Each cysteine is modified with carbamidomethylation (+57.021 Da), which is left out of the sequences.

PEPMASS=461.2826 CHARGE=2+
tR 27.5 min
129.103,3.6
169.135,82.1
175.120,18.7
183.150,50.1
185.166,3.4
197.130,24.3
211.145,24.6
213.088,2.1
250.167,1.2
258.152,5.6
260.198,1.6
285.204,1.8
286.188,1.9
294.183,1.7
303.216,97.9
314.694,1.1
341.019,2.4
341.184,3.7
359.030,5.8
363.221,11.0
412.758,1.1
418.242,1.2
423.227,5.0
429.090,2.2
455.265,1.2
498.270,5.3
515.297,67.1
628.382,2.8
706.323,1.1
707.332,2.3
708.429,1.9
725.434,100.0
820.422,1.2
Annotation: 175.120 is y1, 303.216 is y2, 418.242 is y3, 515.297 is y4, 258.152 is y4²⁺, 628.382 is y5, 314.694 is y5²⁺, 725.434 is y6, 363.221 is y6²⁺, 412.758 is y7²⁺, 197.130 is b2, 294.183 is b3, 285.204 is y2-H2O, 286.188 is y2-NH3, 498.270 is y4-NH3, 169.135 is a2, 183.150 is int(PI-CO), 211.145 is int(PI), 213.088 is int(PD), 341.184 is int(PDK), 423.227 is int(PIPD)
Best hit: PVPIPDKR
Confidence: 99%
Chemical formula: C42H72N12O11
Cleavages seen: 7 of 7
Source protein: Sin3 histone deacetylase corepressor complex component SDS3 (SUDS3, Q9H7L9)
Position in protein: 192-199
Organism: Homo sapiens
Order not shown by the fragments: none

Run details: Sample organism: Homo sapiens. Precursor fragmentation: HCD.